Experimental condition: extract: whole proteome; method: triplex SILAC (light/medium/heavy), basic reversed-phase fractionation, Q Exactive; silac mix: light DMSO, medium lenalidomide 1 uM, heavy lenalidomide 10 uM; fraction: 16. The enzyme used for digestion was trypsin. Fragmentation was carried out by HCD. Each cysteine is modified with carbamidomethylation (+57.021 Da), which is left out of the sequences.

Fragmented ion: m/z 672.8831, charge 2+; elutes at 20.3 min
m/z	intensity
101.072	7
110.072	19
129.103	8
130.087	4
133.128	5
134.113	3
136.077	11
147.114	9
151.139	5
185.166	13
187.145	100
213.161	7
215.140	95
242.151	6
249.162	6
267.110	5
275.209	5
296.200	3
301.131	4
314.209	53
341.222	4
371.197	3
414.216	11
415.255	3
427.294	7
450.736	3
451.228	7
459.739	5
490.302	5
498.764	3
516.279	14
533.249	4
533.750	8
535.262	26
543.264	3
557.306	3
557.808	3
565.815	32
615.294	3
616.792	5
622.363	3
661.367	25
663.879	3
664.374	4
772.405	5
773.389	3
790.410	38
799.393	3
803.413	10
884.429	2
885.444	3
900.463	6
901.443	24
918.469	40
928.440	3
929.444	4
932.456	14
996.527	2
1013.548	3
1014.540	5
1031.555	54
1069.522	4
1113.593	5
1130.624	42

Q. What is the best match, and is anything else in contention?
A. TIVLQEGNSQKK
How sure: confident, 99%
Could also be: none found

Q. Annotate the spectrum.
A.
- 101.072: immonium Q
- 129.103: y1-H2O
- 130.087: y1-NH3
- 147.114: y1
- 185.166: internal IV-CO
- 187.145: a2
- 213.161: internal IV
- 215.140: b2
- 242.151: internal LQ
- 275.209: y2
- 296.200: b3-H2O
- 314.209: b3
- 341.222: internal VLQ
- 371.197: internal LQE
- 427.294: b4
- 450.736: y8-H2O 2+
- 451.228: y8-NH3 2+
- 459.739: y8 2+
- 490.302: y4
- 516.279: y9 2+
- 557.306: y10-NH3 2+
- 557.808: y10-NH3 2+ isotope
- 565.815: y10 2+
- 622.363: y11 2+
- 661.367: y6
- 663.879: precursor-H2O 2+
- 664.374: precursor-NH3 2+
- 772.405: y7-H2O
- 773.389: y7-NH3
- 790.410: y7
- 900.463: y8-H2O
- 901.443: y8-NH3
- 918.469: y8
- 1013.548: y9-H2O
- 1031.555: y9
- 1113.593: y10-NH3
- 1130.624: y10

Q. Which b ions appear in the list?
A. b2, b3 and b4.

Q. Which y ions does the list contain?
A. y1, y2, y4, y6, y7, y8, y9, y10 and y11.

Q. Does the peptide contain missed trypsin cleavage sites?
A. The enzyme failed to cut after K11, giving a count of 1.